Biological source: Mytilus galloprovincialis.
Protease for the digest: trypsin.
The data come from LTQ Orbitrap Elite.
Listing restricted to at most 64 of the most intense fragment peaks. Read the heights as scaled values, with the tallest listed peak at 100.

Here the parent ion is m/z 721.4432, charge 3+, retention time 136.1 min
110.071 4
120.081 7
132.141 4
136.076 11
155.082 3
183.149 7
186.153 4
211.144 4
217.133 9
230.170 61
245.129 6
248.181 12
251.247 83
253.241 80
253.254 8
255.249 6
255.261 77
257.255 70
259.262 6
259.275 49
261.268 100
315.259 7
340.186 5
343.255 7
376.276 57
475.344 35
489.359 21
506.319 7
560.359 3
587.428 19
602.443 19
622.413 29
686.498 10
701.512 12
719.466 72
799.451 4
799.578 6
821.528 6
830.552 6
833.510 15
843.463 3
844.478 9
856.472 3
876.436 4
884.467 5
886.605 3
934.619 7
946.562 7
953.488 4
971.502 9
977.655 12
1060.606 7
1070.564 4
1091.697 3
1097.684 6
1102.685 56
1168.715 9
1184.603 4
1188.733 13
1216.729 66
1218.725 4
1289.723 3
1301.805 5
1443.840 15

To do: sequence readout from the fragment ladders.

Precursor (3+) at m/z 721.4432: neutral mass 2161.308 Da.

y ions read from the C-terminal end; the starting point is water plus a proton (19.018):
y1 376.276: +357.258 = K(+229.16)
y2 475.344: +99.068 = V
y3 622.413: +147.069 = F
y4 719.466: +97.053 = P
y5 833.510: +114.044 = N
Delta mass, final y ion to intact peptide (MH+): 1328.81 = residues not identified by this step

b ladder, read from the N-terminal end, beginning with a proton (1.007):
b1 587.428: +586.421 = K(+229.16) with the terminal +229.16
b2 686.498: +99.070 = V
b3 799.578: +113.080 = L/I
b4 886.605: +87.027 = S
b6 1102.685: +216.080 = perhaps D + T, or E + S (order unknown)
b7 1216.729: +114.044 = N

Between the cleavages of b 1216.729 and y 833.510, by the precursor mass: 113.08 = L/I

Combined: [TMT6plex]-K[TMT6plex]VLS(216.080 Da)NLNPFVK[TMT6plex]. These steps give only the mass of each gap. Leu and Ile weigh the same, so both are written L.

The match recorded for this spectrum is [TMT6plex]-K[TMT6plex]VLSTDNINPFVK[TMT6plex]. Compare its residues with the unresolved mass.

216.080: TD, 216.075 by calculation
Whole peptide: calculated 2161.308 Da, measured 2161.308.

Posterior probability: 99%
Peak labels: 719.47 is y4, 1216.73 is b7, 230.17 is cleaved tag, 376.28 is y1, 1102.69 is b6, 475.34 is y2, 622.41 is y3, 587.43 is b1, 833.51 is y5, 1188.73 is a7, 686.50 is b2, 120.08 is imm. F, 799.58 is b3, 886.61 is b4